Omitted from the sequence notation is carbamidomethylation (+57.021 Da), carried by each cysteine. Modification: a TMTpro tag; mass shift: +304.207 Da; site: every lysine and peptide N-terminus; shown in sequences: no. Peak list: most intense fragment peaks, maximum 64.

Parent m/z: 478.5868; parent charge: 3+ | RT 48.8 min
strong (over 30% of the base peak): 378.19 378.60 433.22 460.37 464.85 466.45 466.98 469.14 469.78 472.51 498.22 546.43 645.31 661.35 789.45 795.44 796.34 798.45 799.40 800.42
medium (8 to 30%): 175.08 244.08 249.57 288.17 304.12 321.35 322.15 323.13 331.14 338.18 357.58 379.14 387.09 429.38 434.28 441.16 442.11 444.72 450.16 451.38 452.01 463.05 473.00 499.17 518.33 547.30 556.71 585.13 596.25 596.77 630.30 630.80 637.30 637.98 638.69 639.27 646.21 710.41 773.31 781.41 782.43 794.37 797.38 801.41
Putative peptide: GAIDQFGHER
Probability: 0.99
Also possible: none in contention
Formula: C56[13C]7H97N17[15N]2O19; Precursor error: +0.1 ppm; Intensity explained: 43%; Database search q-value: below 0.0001; From protein: ATP-dependent 6-phosphofructokinase (pfkA, A0A291QFJ3); Position in protein: 236-245; Organism: Streptomyces formicae; Precursor neutral mass: 1432.739 Da; Residues the ladder does not order: G1-A2
Annotated peaks: 175.08 = y1+, 249.57 = y4++, 304.12 = y2+, 323.13 = y5++, 387.09 = y6++, 433.22 = b2+, 434.28 = b2+ isotope, 441.16 = y3+, 444.72 = y7++, 469.14 = b6++, 472.51 = prec-H2O+++, 498.22 = y4+, 499.17 = y4+ isotope, 518.33 = a3+, 546.43 = b3+, 547.30 = b3+ isotope, 630.30 = b9++, 645.31 = y5+, 646.21 = y5+ isotope, 661.35 = b4+, 773.31 = y6+, 789.45 = b5+

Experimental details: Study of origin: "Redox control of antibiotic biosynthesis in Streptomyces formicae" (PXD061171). The sample was taken from Streptomyces formicae. Experimental condition: material: whole-cell biomass; medium: SFM agar; time: 5 days growth. Proteins were cut into peptides with trypsin. MS2 spectra: CID, acquired on Orbitrap Eclipse. Fragments were measured at unit resolution, so match them within 0.5 m/z.